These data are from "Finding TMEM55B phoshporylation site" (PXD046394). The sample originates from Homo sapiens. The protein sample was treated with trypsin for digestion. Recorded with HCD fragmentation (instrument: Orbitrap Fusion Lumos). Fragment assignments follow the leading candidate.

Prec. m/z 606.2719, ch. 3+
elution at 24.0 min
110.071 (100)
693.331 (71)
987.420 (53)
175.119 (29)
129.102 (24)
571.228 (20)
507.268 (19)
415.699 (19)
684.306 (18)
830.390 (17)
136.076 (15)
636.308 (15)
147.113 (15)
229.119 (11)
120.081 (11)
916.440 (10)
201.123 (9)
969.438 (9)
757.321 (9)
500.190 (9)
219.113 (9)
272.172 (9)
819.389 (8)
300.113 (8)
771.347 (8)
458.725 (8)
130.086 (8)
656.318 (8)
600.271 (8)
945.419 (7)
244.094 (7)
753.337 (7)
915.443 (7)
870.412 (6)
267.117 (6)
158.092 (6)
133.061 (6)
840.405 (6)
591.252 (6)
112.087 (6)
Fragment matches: 110.071 imm(H), 112.087 imm(R-NH3), 120.081 imm(F), 158.092 y(1)-NH3, 175.119 y(1), 201.123 int(LS), 244.094 int(GEG), 300.113 b(2), 415.699 y(7)²⁺, 500.190 b(4), 507.268 y(4), 571.228 b(5), 591.252 b(11)²⁺, 600.271 parent-H2O³⁺, 636.308 y(5), 656.318 a(6), 684.306 b(6), 693.331 y(6), 753.337 b(7)-H2O, 771.347 b(7), 830.390 y(7), 945.419 y(8), 987.420 b(9)
Candidate sequences: {"C[Pyro-carbamidomethyl]RAEALSTDHGEGFQR": "75%"}
Precursor neutral mass: 1815.794 Da